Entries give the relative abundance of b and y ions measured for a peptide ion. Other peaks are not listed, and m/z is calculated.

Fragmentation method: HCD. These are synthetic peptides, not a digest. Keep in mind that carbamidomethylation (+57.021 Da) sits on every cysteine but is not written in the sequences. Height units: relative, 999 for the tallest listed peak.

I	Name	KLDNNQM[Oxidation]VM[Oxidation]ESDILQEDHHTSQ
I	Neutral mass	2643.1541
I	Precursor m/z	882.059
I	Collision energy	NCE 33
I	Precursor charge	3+
m/z (Th)	INTENSITY	Ion
147.076	759	y1
234.108	539	y2
242.186	200	b2
335.156	100	y3
357.182	130	b6(2+)
357.213	260	b3
427.175	60	y7(2+)
430.700	919	b7(2+)
471.256	160	b4
472.215	779	y4
480.234	280	b8(2+)
491.205	310	y8(2+)
547.747	340	y9(2+)
553.752	360	b9(2+)
585.299	180	b5
604.289	190	y10(2+)
609.274	849	y5
618.273	290	b10(2+)
661.789	130	b11(2+)
705.318	150	y12(2+)
713.358	579	b6
719.303	470	b12(2+)
724.301	500	y6
832.387	70	b14(2+)
843.357	370	y14(2+)
853.344	709	y7
860.393	649	b7
959.461	979	b8
981.402	689	y8
1094.486	999	y9
1106.497	180	b9
1207.570	190	y10
1322.572	140	b11
1437.599	180	b12

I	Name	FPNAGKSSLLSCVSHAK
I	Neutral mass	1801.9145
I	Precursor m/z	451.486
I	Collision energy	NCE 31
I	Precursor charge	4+
m/z (Th)	INTENSITY	Ion
147.113	290	y1
218.150	180	y2
221.624	30	y4(2+)
245.128	170	b2
271.158	30	y5(2+)
351.174	150	y6(2+)
351.682	50	b7(2+)
355.209	330	y3
359.171	40	b3
394.690	270	y7(2+)
395.198	260	b8(2+)
430.208	30	b4
442.241	939	y4
451.740	420	b9(2+)
507.774	40	y9(2+)
520.272	100	y15(3+)
541.309	629	y5
551.798	90	b11(2+)
552.623	200	y16(3+)
552.944	170	b16(3+)
594.806	60	y11(2+)
615.325	50	b6
687.364	50	y13(2+)
701.340	450	y6
722.882	130	y14(2+)
779.904	140	y15(2+)
788.372	999	y7
901.456	270	y8
902.473	150	b9
1014.540	30	y9
1101.572	30	y10
1188.604	70	y11

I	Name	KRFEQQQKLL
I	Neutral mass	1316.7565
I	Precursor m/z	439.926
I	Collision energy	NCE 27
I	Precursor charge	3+
m/z (Th)	INTENSITY	Ion
132.102	500	y1
245.186	210	y2
281.161	70	b4(2+)
285.203	30	b2
315.203	20	y5(2+)
345.190	100	b5(2+)
373.281	100	y3
409.219	110	b6(2+)
473.249	190	b7(2+)
501.340	120	y4
537.296	859	b8(2+)
561.314	110	b4
593.838	999	b9(2+)
595.338	100	y9(2+)
629.398	100	y5
689.373	90	b5
757.457	20	y6
817.432	80	b6
945.490	140	b7

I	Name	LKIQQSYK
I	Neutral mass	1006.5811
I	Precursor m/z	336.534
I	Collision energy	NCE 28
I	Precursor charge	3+
m/z (Th)	INTENSITY	Ion
147.113	919	y1
242.186	356	b2
310.176	448	y2
355.270	138	b3
397.208	586	y3
447.756	999	y7(2+)
483.329	57	b4
525.267	264	y4
653.325	448	y5
766.409	436	y6

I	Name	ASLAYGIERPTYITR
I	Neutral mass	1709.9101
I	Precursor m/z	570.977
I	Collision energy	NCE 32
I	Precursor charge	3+
m/z (Th)	INTENSITY	Ion
159.076	70	b2
175.119	60	y1
272.160	130	b3
343.198	60	b4
453.761	70	y7(2+)
518.283	60	y8(2+)
574.825	70	y9(2+)
603.336	639	y10(2+)
676.366	30	b7
684.867	999	y11(2+)
720.386	969	y12(2+)
750.414	80	y6
776.928	300	y13(2+)
820.444	100	y14(2+)

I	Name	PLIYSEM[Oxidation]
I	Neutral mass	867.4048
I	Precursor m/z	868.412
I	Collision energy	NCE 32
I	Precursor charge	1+
m/z (Th)	INTENSITY	Ion
166.053	280	y1
211.144	999	b2
295.096	130	y2
324.228	529	b3
382.128	170	y3
487.292	180	b4
545.191	220	y4
574.324	90	b5
658.275	40	y5
703.366	60	b6

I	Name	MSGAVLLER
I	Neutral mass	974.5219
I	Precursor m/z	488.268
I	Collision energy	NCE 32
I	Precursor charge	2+
m/z (Th)	INTENSITY	Ion
175.119	170	y1
219.080	240	b2
276.101	150	b3
304.162	70	y2
315.203	10	y5(2+)
347.138	100	b4
417.246	200	y3
446.207	20	b5
530.330	500	y4
629.398	410	y5
700.435	130	y6
757.457	869	y7
844.489	999	y8

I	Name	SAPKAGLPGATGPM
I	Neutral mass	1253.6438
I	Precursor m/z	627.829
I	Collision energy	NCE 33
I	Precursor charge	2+
m/z (Th)	INTENSITY	Ion
150.058	20	y1
159.076	30	b2
247.111	999	y2
256.129	20	b3
304.133	200	y3
405.180	60	y4
425.743	10	b10(2+)
455.261	20	b5
512.283	20	b6
548.795	60	y12(2+)
625.367	90	b7
630.292	170	y7
779.441	20	b9
850.478	110	b10
951.526	30	b11
1096.582	20	y12

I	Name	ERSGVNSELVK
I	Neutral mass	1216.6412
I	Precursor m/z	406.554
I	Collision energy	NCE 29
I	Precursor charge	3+
m/z (Th)	INTENSITY	Ion
147.113	340	y1
215.606	10	b4(2+)
246.181	230	y2
286.151	40	b2
288.174	20	y5(2+)
345.195	20	y6(2+)
359.265	300	y3
365.678	20	b7(2+)
373.183	30	b3
430.204	999	b4
488.308	160	y4
529.273	529	b5
544.807	20	y10(2+)
575.340	370	y5
643.316	150	b6
689.383	350	y6
730.348	50	b7
859.390	40	b8
972.474	20	b9

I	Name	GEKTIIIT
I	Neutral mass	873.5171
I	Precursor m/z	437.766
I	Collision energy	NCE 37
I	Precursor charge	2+
m/z (Th)	INTENSITY	Ion
120.066	999	y1
187.071	70	b2
233.150	200	y2
315.166	220	b3
416.214	290	b4
529.298	639	b5
642.382	370	b6
755.466	20	b7

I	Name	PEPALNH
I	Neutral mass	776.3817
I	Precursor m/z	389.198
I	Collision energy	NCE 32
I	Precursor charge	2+
m/z (Th)	INTENSITY	Ion
156.077	999	y1
227.103	679	b2
270.120	789	y2
276.150	170	y5(2+)
383.204	240	y3
454.241	450	y4
551.294	599	y5